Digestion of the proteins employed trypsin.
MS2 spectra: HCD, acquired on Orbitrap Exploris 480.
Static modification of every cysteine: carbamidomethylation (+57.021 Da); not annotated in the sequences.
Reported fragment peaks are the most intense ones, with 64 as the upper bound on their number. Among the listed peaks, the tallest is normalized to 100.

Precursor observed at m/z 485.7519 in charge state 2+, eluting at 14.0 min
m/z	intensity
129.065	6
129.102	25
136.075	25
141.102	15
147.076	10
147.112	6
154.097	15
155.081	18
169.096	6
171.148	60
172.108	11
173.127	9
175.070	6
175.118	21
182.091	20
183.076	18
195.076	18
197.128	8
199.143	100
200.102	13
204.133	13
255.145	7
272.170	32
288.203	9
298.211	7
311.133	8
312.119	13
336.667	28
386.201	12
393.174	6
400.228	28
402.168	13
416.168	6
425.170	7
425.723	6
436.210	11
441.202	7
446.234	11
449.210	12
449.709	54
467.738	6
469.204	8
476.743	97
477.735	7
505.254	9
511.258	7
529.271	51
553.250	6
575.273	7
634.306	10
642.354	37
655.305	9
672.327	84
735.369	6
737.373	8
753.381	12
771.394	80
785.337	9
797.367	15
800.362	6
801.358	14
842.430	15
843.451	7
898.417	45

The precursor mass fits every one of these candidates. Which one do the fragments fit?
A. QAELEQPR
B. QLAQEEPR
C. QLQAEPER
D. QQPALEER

(A)
Series b and y, matched ions: 9 for A, 3 for B, 2 for C and 2 for D.

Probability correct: 0.99
Peak labels: 172.108 -> a2; 175.118 -> y1; 182.091 -> b2-H2O; 183.076 -> b2-NH3; 200.102 -> b2; 255.145 -> y2-NH3; 272.170 -> y2; 311.133 -> b3-H2O; 312.119 -> b3-NH3; 386.201 -> y6++; 400.228 -> y3; 476.743 -> p-H2O++; 511.258 -> y4-H2O; 529.271 -> y4; 642.354 -> y5; 753.381 -> y6-H2O; 771.394 -> y6; 842.430 -> y7